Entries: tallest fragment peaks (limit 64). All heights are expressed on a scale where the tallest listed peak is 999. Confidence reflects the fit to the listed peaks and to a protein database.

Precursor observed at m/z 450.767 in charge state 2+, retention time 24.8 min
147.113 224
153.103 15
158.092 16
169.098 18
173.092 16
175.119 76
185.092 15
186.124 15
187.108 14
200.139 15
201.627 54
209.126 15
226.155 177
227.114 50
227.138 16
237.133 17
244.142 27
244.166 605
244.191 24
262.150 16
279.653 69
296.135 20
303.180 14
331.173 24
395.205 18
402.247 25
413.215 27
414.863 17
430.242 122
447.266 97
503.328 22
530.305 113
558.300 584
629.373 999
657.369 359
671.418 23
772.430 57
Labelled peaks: y1 = 147.113 | internal SV-18 = 169.098 | internal SV = 187.108 | y2-18 = 226.155 | b2-17 = 227.114 | y2-17 = 227.138 | b2 = 244.142 | y2 = 244.166 | b5(2+) = 279.653 | a3 = 303.180 | b3 = 331.173 | a4 = 402.247 | b4-17 = 413.215 | b4 = 430.242 | a5 = 530.305 | b5 = 558.300 | a6 = 629.373 | b6 = 657.369
Top candidate: SRSVQVPK
Assignment confidence: confident, 99%
Chemical formula: C38H69N13O12
Bond coverage: 6 of 7
From protein: Serpin family A member 3 (SERPINA3, F6ZLR1)
Position in protein: 286-293
Observed mass: 899.519 Da

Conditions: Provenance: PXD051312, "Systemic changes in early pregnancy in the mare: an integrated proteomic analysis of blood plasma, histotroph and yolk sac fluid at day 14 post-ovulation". Source species: Equus caballus. Protease: trypsin. Spectra were acquired by HCD fragmentation.